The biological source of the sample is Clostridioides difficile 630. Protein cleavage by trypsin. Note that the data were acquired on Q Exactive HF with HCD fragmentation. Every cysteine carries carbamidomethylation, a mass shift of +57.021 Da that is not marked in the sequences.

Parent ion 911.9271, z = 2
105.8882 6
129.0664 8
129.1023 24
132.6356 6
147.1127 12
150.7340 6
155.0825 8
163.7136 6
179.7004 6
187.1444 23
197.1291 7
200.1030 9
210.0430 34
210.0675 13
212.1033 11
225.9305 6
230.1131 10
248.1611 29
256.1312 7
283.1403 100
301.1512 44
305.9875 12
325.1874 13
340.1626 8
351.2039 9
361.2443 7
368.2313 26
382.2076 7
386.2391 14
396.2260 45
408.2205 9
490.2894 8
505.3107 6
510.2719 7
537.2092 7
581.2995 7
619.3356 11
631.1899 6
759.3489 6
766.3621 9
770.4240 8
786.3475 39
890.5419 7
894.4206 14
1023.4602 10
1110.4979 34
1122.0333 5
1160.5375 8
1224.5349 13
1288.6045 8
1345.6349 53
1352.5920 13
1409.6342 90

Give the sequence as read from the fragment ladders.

From precursor m/z 911.9271 and charge 2+, the neutral mass comes to 1821.840 Da.

Reading from the C-terminal end, the y series starts at water plus a proton (19.018):
y1 147.1127: +128.0949 = K
y2 248.1611: +101.0484 = T
y3 361.2443: +113.0832 = L/I
y4 490.2894: +129.0451 = E
y5 619.3356: +129.0462 = E
y6 766.3621: +147.0265 = M(+15.99)
y7 894.4206: +128.0585 = Q
y8 1023.4602: +129.0396 = E
y9 1110.4979: +87.0377 = S
y10 1224.5349: +114.0370 = N
y? 1352.5920: +128.0571 = possibly Q, or A + G
From the last y ion to the intact peptide (MH+): 470.25 = an open gap

b series, N-terminal residue first, counted from a proton (1.007):
b? 129.0664: +128.0591 = possibly Q, or A + G
b? 200.1030: +71.0366 = A
b? 301.1512: +101.0482 = T

The complement of y 1352.5920 lies 170.11 from b 301.1512: possibly A + V, or G + L/I

Sequence with mass gaps: [gap 128.0591]AT[gap 170.11][gap 128.0571]NSEQM(ox)EELTK. Any L could be I.

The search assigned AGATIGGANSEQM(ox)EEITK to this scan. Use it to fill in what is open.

- AG: calculated 128.059, observed 128.0591
- IG: calculated 170.106, observed 170.11
- GA: calculated 128.059, observed 128.0571
Its calculated mass is 1821.841 Da, and the precursor gives 1821.840.

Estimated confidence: confident
Annotation: [(147.1127, "y1"), (248.1611, "y2"), (361.2443, "y3"), (490.2894, "y4"), (619.3356, "y5"), (766.3621, "y6"), (894.4206, "y7"), (1023.4602, "y8"), (1110.4979, "y9"), (1224.5349, "y10"), (1352.5920, "y12"), (1409.6342, "y13"), (129.0664, "b2"), (200.1030, "b3"), (301.1512, "b4"), (129.1023, "y1-18"), (1160.5375, "y10-64"), (1288.6045, "y12-64"), (283.1403, "b4-18"), (396.2260, "b5-18"), (510.2719, "b7-18"), (581.2995, "b8-18"), (212.1033, "int GAT-18"), (230.1131, "int GAT")]